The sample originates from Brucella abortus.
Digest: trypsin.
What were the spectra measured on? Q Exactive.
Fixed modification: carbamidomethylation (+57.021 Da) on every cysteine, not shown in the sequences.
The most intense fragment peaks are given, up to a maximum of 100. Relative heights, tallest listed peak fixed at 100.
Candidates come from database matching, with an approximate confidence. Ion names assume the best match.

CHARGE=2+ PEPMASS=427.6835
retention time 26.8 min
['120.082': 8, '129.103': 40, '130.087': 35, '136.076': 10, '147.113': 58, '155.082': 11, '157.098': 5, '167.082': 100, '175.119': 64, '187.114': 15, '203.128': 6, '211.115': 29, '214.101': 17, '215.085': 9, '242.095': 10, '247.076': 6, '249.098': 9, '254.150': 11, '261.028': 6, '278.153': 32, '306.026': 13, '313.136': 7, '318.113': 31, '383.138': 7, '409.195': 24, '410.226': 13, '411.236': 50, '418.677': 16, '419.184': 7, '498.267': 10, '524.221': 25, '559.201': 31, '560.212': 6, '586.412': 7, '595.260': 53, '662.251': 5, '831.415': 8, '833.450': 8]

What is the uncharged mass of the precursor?
853.352 Da, which is the difference m/z − 1.00728 multiplied by 2.

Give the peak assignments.
129.103: y(1)-H2O | 130.087: y(1)-NH3 | 147.113: y(1) | 242.095: b(2)-H2O | 278.153: y(2) | 313.136: b(3)-H2O | 318.113: internal MAD | 409.195: y(3) | 418.677: precursor-H2O²⁺ | 524.221: y(4) | 559.201: b(5)-H2O | 595.260: y(5)

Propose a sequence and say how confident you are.
QMADMMK (confident)